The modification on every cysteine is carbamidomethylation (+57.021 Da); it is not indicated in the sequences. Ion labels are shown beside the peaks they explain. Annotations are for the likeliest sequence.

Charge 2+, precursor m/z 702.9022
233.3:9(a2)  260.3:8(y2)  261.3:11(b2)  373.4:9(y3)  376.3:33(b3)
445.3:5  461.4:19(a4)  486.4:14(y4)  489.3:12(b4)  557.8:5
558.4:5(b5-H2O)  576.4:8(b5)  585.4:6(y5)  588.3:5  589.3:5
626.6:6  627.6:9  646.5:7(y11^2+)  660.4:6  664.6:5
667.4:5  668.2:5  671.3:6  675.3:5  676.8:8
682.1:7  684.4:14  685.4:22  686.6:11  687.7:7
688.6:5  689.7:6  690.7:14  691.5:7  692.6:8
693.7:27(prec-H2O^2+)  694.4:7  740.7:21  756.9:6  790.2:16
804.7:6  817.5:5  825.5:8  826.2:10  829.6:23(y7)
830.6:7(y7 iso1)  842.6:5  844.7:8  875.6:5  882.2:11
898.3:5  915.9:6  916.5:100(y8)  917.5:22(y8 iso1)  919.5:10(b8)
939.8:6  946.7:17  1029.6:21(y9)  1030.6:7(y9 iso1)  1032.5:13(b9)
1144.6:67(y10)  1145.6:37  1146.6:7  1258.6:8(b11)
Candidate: LFDISEDVLILK (0.99)
Modifications: none
Molecular formula: C66H109N13O20
Calculated monoisotopic mass: 1403.7912 Da
Error: -1.0 ppm
Intensity explained: 55%
Bonds covered: 10 of 11

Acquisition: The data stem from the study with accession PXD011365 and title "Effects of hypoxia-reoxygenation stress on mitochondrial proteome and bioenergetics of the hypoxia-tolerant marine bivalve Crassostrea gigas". Sample from Magallana gigas. Sample details: material: gill mitochondria; extract: phosphoprotein-enriched mitochondrial proteins. Protease: trypsin. Fragmentation type: CID. Fragments were measured at unit resolution, so match them within 0.5 m/z.